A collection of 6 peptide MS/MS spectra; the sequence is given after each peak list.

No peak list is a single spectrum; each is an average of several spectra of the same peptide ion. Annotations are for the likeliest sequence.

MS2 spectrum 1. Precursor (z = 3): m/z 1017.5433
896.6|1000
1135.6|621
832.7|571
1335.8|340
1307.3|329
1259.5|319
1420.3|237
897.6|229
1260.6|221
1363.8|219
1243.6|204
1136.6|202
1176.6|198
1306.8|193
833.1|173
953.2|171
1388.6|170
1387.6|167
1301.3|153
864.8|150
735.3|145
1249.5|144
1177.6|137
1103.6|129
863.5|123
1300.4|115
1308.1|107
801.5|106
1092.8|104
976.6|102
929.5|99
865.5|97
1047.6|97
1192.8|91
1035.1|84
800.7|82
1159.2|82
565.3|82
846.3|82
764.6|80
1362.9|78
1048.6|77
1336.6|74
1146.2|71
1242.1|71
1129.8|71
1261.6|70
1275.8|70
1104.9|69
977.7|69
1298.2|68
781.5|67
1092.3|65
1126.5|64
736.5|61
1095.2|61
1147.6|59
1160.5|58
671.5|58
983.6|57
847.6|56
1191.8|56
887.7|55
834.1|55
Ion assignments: y5 565.3, y7 +GI 735.3, y8 +Q 863.5, y9 +I 976.6, y10 +A 1047.6, y11 +E 1176.6, y12 +V 1275.8, y16²⁺ 832.7, y17²⁺ +K 896.6, y18²⁺ +I 953.2, y20²⁺ +DY 1092.3, y21²⁺ +S 1135.6, y23²⁺ +NL 1249.5, y24²⁺ +D 1306.8, b7 781.5, b9 +SD 983.6, b11 +YI 1259.5, b12 +K 1387.6, b23²⁺ 1243.6, b24²⁺ +I 1300.4, b25²⁺ +A 1335.8, y8-NH3 846.3, y21-H2O²⁺ 1126.5, y9+i 977.7, y10+i 1048.6, y11+i 1177.6, b11+i 1260.6, b12+i 1388.6
What it could be:
1) VLLLDNLSDYIKPGM[Oxidation]SVEAIQGIIASM[Oxidation]K | very high, 99%
Calculated mass: 3049.6079 Da; Residues whose order the peaks leave open: V1-L4, N6-L7, P13-S16, G22-I23, S26-K28

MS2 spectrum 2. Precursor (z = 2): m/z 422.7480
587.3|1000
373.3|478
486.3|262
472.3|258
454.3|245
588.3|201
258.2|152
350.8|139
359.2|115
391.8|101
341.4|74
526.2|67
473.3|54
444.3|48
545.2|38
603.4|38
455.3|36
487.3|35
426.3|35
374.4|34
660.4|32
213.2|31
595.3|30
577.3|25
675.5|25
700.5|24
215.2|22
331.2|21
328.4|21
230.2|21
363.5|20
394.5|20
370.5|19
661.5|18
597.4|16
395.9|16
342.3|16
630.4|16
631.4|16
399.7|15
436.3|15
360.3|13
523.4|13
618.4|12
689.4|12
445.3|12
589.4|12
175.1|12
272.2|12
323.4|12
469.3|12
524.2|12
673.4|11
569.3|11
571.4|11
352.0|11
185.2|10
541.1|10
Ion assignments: y3 +PTR 373.3, y4 +L 486.3, y5 +T 587.3, y6 +I 700.5, y6²⁺ 350.8, b3 +SGI 258.2, b4 +T 359.2, b5 +L 472.3, b5-H2O 454.3, a3 230.2, a4 331.2, a5 444.3, b4+i 360.3, y3+i 374.4, b5-H2O+i 455.3, b5+i 473.3, y4+i 487.3, y5+i 588.3
What it could be:
1) SGITLPTR | very high, 99%
Calculated mass: 843.4814 Da; Residues whose order the peaks leave open: S1-G2, P6-R8

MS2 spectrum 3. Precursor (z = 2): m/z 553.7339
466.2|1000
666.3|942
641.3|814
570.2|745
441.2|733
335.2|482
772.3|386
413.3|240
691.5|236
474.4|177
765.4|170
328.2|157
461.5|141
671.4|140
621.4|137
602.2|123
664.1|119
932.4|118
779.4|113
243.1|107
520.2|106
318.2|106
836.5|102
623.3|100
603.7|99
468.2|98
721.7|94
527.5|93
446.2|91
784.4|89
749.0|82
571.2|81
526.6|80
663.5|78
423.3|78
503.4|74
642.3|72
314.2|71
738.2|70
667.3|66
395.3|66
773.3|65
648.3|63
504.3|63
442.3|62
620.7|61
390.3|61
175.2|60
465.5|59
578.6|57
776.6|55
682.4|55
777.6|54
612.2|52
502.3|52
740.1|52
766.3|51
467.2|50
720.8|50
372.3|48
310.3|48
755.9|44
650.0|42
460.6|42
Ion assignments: y1 +R 175.2, y2 +C[Carbamidomethyl] 335.2, y3 +M 466.2, y5 +EA 666.3, y6 +L 779.4, y6²⁺ 390.3, b3 +Q[Gln->pyro-Glu]SE 328.2, b4 +L 441.2, b5 +E 570.2, b6 +A 641.3, b7 +M 772.3, b8 +C[Carbamidomethyl] 932.4, y2-NH3 318.2, y4-NH3 520.2, y5-H2O 648.3, b4-H2O 423.3, b6-H2O 623.3, b4+i 442.3, y3+i 467.2, b5+i 571.2, b6+i 642.3, y5+i 667.3, b7+i 773.3
What it could be:
1) Q[Gln->pyro-Glu]SELEAMC[Carbamidomethyl]R | very high, 99%
Calculated mass: 1105.4532 Da; Residues whose order the peaks leave open: Q1-E3

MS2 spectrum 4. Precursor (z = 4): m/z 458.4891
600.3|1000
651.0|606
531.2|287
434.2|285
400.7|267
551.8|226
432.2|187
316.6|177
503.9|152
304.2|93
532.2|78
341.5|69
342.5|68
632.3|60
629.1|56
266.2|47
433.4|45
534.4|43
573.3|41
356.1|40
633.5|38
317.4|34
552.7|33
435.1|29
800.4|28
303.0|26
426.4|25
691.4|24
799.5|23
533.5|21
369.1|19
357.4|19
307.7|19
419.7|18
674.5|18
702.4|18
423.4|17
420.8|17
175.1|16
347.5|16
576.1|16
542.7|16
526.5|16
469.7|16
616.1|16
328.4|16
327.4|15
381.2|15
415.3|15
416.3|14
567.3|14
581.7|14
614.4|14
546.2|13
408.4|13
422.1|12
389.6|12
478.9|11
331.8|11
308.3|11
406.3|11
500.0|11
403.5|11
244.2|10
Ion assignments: y2 +ER 304.2, y9²⁺ 551.8, y10²⁺ +P 600.3, y10³⁺ 400.7, y11²⁺ +T 651.0, y11³⁺ 434.2, b4 432.2, b5 +V 531.2, b5²⁺ 266.2, b6 +T 632.3, b6²⁺ 316.6, y12-H2O²⁺ 691.4, y14-H2O²⁺ 800.4, b4+i 433.4, b5+i 532.2
What it could be:
1) RGFAVTPPELTKDDER | very high, 99%
Calculated mass: 1829.9272 Da; Residues whose order the peaks leave open: R1-A4, P8-D14, E15-R16

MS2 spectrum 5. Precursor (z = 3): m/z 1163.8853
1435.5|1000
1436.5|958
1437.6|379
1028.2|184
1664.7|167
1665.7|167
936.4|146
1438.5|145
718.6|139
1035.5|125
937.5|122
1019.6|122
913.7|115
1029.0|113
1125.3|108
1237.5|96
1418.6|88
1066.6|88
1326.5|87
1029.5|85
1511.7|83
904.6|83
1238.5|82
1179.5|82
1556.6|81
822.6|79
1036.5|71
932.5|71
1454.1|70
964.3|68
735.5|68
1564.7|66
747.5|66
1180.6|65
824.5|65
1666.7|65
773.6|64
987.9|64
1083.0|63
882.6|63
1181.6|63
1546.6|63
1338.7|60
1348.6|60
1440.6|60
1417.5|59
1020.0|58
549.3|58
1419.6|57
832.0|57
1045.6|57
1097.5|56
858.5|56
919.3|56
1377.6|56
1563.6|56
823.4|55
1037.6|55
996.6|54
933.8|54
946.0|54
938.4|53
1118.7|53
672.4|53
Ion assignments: y4 549.3, y5 +W 735.5, y7 +NS 936.4, y8 +V 1035.5, y10 +SD 1237.5, y11 +T 1338.7, y12 +P 1435.5, y12²⁺ 718.6, y13 +Q 1563.6, y14 +T 1664.7, b9 1066.6, b10 +I 1179.5, b11 +M[Oxidation] 1326.5, b13 +GG 1440.6, b14 +A 1511.7, b17²⁺ +SNI 913.7, b19²⁺ +TQ 1028.2, y12-H2O 1417.5, y12-NH3 1418.6, y13-NH3 1546.6, b17-H2O²⁺ 904.6, y8+i 1036.5, b10+i 1180.6, y10+i 1238.5, y12-NH3+i 1419.6, y12+i 1436.5, y13+i 1564.7, y14+i 1665.7
What it could be:
1) VKQDYLM[Oxidation]TAIM[Oxidation]GGASNITQPTSDVNSWTWSR | very high, 99%
Calculated mass: 3488.6341 Da; Residues whose order the peaks leave open: V1-A9, S15-I17, S22-D23, N25-S26, T28-R31

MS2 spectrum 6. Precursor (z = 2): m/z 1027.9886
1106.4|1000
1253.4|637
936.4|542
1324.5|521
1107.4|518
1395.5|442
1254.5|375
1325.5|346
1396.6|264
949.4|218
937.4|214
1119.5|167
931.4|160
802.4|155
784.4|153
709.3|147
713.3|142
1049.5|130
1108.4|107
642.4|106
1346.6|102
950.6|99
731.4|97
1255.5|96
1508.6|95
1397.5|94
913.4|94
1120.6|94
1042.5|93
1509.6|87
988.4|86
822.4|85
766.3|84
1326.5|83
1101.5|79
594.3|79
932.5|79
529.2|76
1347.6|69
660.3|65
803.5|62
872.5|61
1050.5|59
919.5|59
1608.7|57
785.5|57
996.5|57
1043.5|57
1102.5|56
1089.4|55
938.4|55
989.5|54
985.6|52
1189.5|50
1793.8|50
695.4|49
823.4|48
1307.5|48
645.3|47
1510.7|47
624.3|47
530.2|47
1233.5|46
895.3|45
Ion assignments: y5 594.3, y6 +D 709.3, y7 +L 822.4, y8 +N 936.4, y9 +I 1049.5, y10 +G 1106.4, y11 +F 1253.4, y12 +A 1324.5, y13 +A 1395.5, y14 +L 1508.6, b7 660.3, b8 +A 731.4, b9 +A 802.4, b10 +F 949.4, b12 +GI 1119.5, b13 +N 1233.5, b14 +L 1346.6, b16 +DM[Oxidation] 1608.7, b18 +NA 1793.8, y10-NH3 1089.4, y12-NH3 1307.5, b6-H2O 529.2, b7-H2O 642.4, b8-H2O 713.3, b9-H2O 784.4, b10-H2O 931.4, b11-H2O 988.4, b12-H2O 1101.5, b9-H2O+i 785.5, b9+i 803.5, y7+i 823.4, b10-H2O+i 932.5, y8+i 937.4, b10+i 950.6, b11-H2O+i 989.5, y9+i 1050.5, b12-H2O+i 1102.5, y10+i 1107.4, b12+i 1120.6, y11+i 1254.5, y12+i 1325.5, b14+i 1347.6, y13+i 1396.6, y14+i 1509.6
What it could be:
1) SGSSDLLAAFGINLDM[Oxidation]NADK | very high, 99%
Calculated mass: 2053.9626 Da; Residues whose order the peaks leave open: S1-L6, N17-A18, D19-K20

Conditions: Species sampled: Escherichia coli. Precursors were fragmented using CID. Expect fragment mass errors of up to 0.5 m/z.